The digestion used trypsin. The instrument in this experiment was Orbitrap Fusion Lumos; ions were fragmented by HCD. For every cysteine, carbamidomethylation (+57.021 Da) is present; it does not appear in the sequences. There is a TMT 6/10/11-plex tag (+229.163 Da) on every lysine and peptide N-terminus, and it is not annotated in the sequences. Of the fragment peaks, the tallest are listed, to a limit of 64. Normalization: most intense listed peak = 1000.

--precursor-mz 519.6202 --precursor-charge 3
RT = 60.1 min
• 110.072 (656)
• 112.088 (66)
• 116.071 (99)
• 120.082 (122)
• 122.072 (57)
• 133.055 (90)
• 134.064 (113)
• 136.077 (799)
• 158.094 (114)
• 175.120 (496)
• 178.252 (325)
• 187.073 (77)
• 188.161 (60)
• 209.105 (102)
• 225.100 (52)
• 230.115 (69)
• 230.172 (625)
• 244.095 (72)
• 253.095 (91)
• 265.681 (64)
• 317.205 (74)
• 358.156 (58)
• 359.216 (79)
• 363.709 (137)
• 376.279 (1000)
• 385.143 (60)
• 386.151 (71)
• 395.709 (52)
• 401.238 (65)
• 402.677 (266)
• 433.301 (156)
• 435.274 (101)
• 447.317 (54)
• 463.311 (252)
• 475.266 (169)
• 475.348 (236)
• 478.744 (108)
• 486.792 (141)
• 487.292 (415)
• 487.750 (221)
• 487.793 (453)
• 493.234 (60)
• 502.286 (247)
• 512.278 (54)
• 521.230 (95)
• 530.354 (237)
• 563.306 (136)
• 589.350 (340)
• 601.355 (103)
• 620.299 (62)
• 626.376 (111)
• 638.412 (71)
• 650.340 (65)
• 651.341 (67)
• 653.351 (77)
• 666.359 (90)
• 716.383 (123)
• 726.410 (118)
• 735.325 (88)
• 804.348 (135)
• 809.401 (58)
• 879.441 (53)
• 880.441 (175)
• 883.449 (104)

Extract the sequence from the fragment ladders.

The neutral mass of the precursor (m/z 519.6202, 3+) is 1555.839 Da.

The y-ion series, read from the C-terminus, with a start of 19.018 (water plus a proton):
y1 376.279: +357.261 = K(+229.16)
y2 463.311: +87.032 = S
y3 626.376: +163.065 = Y
Mass difference, last y ion to MH+: 930.47 = a gap (residues unknown)

Take a proton (1.007) as the start and read the b series from the N-terminus:
b2 401.238: +400.231 = tentatively G + N, after taking off the terminal +229.16, order unknown
b3 502.286: +101.048 = T
b4 601.355: +99.069 = V
b5 716.383: +115.028 = D

Between the cleavages of b 716.383 and y 626.376, by the precursor mass: 215.09 = tentatively N + T, or Q + S, order unknown

So far the sequence reads {400.231}TVD{215.09}YSK, with masses in place of the unread parts.

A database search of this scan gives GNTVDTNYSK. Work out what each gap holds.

(+229.16)-GN weighs 400.227, for the gap of 400.231.
TN weighs 215.091, for the gap of 215.09.
The whole peptide comes to 1555.825 Da, against 1555.839 measured.

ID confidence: secure
Fragment assignments: 136.077 = imm Y; 230.172 = tag ion; 376.279 = y1; 401.238 = b2; 463.311 = y2; 502.286 = b3; 601.355 = b4; 626.376 = y3; 716.383 = b5